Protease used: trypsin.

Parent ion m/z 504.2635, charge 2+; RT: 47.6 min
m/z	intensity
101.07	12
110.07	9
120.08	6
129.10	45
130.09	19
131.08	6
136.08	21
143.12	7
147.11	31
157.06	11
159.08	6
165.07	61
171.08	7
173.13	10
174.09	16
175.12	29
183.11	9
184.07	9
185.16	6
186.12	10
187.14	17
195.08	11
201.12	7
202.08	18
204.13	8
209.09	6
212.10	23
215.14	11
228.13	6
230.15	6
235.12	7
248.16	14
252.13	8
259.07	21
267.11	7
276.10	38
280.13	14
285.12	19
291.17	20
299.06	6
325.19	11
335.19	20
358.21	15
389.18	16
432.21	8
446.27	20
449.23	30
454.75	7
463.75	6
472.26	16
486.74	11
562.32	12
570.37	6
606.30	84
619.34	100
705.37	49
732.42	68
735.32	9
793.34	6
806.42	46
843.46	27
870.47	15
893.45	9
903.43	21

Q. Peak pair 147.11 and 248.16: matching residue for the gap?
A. A gap of 101.05 fits threonine (T), residue mass 101.05.

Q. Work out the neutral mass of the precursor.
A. 1006.512 Da; that is (m/z − 1.00728) times 2.

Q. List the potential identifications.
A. M[Oxidation]QLGINSTK - 99%

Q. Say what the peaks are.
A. 619.34 -> y6, 732.42 -> y7, 129.10 -> y1-18, 276.10 -> b2, 147.11 -> y1, 449.23 -> y4, 843.46 -> y8-17, 212.10 -> b2-64, 259.07 -> b2-17, 335.19 -> y3, 130.09 -> y1-17, 389.18 -> b3, 472.26 -> parent-64(2+), 248.16 -> y2, 562.32 -> y5, 101.07 -> imm. Q, 325.19 -> b3-64, 432.21 -> y4-17, 230.15 -> y2-18

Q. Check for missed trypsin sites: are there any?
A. The peptide contains none.

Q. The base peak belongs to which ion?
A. The ion at m/z 619.34 is y6, corresponding to the last 6 residues (GINSTK), charge 1+.

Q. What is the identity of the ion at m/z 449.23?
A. m/z 449.23 is identified as y4, representing the last 4 residues (NSTK), charge 1+.